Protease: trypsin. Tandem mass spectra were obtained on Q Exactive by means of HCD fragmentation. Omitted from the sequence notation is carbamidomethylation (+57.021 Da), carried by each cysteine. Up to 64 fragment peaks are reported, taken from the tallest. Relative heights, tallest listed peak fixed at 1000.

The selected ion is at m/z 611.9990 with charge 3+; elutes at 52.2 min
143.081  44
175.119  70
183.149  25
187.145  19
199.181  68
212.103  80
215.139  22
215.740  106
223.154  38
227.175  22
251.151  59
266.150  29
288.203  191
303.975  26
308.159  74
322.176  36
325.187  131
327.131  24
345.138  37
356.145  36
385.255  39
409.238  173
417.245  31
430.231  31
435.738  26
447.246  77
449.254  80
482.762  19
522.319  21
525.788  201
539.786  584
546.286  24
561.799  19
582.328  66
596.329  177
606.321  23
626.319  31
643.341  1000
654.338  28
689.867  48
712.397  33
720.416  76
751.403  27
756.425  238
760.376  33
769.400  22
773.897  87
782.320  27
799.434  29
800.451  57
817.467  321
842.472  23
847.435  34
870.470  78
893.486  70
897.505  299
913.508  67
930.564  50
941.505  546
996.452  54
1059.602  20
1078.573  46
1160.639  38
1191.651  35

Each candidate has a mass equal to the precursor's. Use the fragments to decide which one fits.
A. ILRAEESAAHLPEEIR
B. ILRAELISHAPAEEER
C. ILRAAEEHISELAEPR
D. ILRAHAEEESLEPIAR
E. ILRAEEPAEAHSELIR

ILRAEESAAHLPEEIR, labeled A. Matching the b and y ions to the spectrum gives 23 for A, 3 for B, 2 for C, 2 for D and 7 for E.

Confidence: 99%
Explained peaks:
- y5, 643.34
- b10++, 539.79
- b9, 941.51
- y6, 756.43
- y2, 288.20
- b11++, 596.33
- b14++, 773.90
- b8, 870.47
- y7++, 447.25
- y7, 893.49
- y1, 175.12
- a2, 199.18
- a9, 913.51
- int(HL), 251.15
- b10, 1078.57
- int(HL-CO), 223.15
- y5++, 322.18
- int(PEE), 356.15
- b11, 1191.65
- b6, 712.40
- y3, 417.25
- y11++, 626.32
- b7, 799.43
- b8++, 435.74
- y4, 546.29
- p-NH3+++, 606.32
- a8, 842.47
- b2, 227.18
- y10++, 561.80
- y8++, 482.76
Likely co-fragmented peptide: AASDIAM[Oxidation]TELPPTHPIR (3+), giving b2 143.08, b4 345.14, y3 385.26, y4 522.32, y6 720.42, y7 817.47, y9 1059.60, y10 1160.64